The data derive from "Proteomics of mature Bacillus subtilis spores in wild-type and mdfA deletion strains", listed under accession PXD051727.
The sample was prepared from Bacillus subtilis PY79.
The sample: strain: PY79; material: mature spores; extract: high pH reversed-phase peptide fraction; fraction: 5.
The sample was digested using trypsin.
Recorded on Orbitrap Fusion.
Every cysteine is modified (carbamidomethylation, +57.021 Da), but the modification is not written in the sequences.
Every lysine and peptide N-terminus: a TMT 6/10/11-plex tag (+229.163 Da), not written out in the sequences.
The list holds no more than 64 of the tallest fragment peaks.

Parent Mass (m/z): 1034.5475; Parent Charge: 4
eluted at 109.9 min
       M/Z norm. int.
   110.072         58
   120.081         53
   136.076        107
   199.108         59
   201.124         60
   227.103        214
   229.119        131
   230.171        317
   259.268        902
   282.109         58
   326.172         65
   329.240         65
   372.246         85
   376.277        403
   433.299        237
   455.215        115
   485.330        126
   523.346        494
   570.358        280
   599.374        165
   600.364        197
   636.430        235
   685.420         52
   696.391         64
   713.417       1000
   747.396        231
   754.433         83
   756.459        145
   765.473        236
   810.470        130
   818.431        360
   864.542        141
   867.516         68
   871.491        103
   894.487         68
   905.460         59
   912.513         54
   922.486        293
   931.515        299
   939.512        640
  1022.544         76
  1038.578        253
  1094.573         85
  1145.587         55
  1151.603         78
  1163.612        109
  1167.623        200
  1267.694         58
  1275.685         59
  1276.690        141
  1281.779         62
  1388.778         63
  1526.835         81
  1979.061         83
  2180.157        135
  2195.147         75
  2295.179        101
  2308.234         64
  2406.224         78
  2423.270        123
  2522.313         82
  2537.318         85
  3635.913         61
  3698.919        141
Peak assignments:
* 376.277 = y(1)
* 433.299 = y(2)
* 570.358 = y(3)
* 756.459 = y(5)
* 871.491 = y(6)
* 1275.685 = y(9)
* 1388.778 = y(10)
* 372.246 = b(2)
* 485.330 = b(3)
* 599.374 = b(4)
* 713.417 = b(5)
* 810.470 = b(6)
* 939.512 = b(7)
* 1038.578 = b(8)
* 1167.623 = b(9)
* 1979.061 = b(17)
* 1145.587 = y(8)-NH3
* 696.391 = b(5)-NH3
* 922.486 = b(7)-NH3
* 685.420 = a(5)
* 199.108 = int. PE-CO
* 201.124 = int. EV-CO
* 227.103 = int. PE
* 229.119 = int. EV
* 326.172 = int. PEV
* 455.215 = int. PEVE
* 110.072 = imm. H
* 136.076 = imm. Y
* 230.171 = intact tag
Best candidate: AALNNPEVEVVAVNDLTDANM(+15.99)LAHLLQYDSVHGK (prob. 90%)
Modifications: oxidation on M21 | Molecular formula: C175[13C]8H294N46[15N]2O58S | Error: +3.6 ppm | Explained intensity: 51% | Cleavages seen: 16 of 33 | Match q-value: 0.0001 | Protein match: Glyceraldehyde-3-phosphate dehydrogenase 1 (gapA, P09124) | Organism: Bacillus subtilis | Observed mass: 4134.161 Da | Residues whose order the peaks leave open: A1-A2, V10-T17, D18-H24, L26-Y28, S30-V31
Likely interfering peptide: VVGDM(+15.99)ALYM(+15.99)VQNNLTEKDVYEKGESLDFPDSVVELFK, 5+, precursor 1034.94. Ions: y(2) 523.346, y(3) 636.430, b(5) 747.396, y(4) 765.473, b(6) 818.431, y(5) 864.542, b(7) 931.515, b(8) 1094.573